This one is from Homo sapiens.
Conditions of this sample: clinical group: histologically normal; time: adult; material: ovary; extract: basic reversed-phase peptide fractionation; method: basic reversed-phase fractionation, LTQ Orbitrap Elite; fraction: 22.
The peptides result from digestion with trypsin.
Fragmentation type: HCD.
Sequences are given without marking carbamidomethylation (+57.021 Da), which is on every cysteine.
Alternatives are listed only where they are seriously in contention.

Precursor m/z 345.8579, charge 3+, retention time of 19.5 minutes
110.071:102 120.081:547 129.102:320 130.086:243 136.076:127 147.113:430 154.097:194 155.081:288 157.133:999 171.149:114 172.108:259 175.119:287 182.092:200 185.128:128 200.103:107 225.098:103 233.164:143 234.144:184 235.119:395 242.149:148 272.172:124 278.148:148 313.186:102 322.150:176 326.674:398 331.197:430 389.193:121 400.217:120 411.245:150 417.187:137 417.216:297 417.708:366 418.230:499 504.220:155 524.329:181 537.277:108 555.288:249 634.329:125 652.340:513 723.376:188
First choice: ALQAPHSPSK
Certainty: almost certain
Formula: C45H74N14O14; Monoisotopic mass: 1034.5509 Da; Mass error: +0.9 ppm; Share of listed intensity explained: 72%; Bonds covered: 8 of 9; Protein's organism: Homo sapiens
Ion assignments:
147.11 y1
234.14 y2
331.20 y3
418.23 y4
555.29 y5
278.15 y5^2+
652.34 y6
326.67 y6^2+
723.38 y7
185.13 b2
313.19 b3
129.10 y1-H2O
130.09 y1-NH3
400.22 y4-H2O
537.28 y5-H2O
634.33 y6-H2O
417.22 y8-H2O^2+
417.71 y8-NH3^2+
157.13 a2
172.11 int(QA-CO)
200.10 int(QA)
225.10 int(HS)
235.12 int(PH)
242.15 int(LQ)
322.15 int(PHS)
110.07 H immonium